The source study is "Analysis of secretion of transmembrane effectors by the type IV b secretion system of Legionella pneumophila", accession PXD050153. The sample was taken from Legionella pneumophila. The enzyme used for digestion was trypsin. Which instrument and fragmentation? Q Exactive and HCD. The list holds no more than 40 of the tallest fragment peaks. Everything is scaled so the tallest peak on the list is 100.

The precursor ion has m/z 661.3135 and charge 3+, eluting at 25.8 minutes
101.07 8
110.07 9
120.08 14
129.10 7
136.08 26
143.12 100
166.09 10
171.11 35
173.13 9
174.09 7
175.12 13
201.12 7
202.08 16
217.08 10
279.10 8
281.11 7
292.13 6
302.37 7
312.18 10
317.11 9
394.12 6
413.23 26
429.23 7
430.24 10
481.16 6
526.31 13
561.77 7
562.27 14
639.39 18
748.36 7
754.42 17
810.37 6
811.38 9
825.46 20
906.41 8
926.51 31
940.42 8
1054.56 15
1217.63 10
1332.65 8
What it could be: {"AVNSDYDYQTADLITHR": "99%"}
Modifications: none
Elemental formula: C85H128N24O31
Calculated monoisotopic mass: 1980.9177 Da
Explained intensity: 77%
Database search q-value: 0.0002
From protein: Lpg1974 family pore-forming outer membrane protein (O6C86_10850, A0AAP3HGA8)
Location: 140-156
Organism: Legionella pneumophila
Peptide ends: one end was not made by the enzyme
Residues the ladder does not order: A1-V2, N3-D5
Annotated peaks: immonium Q at 101.07 | immonium H at 110.07 | immonium Y at 136.08 | a2 at 143.12 | b2 at 171.11 | internal NS-CO at 174.09 | y1 at 175.12 | internal NS at 202.08 | internal DY at 279.10 | internal YQ at 292.13 | y2 at 312.18 | internal NSD at 317.11 | internal DYD at 394.12 | y3 at 413.23 | internal SDYD at 481.16 | y4 at 526.31 | y5 at 639.39 | y12^2+ at 748.36 | y6 at 754.42 | y7 at 825.46 | y15^2+ at 906.41 | y8 at 926.51 | y9 at 1054.56 | y10 at 1217.63 | y11 at 1332.65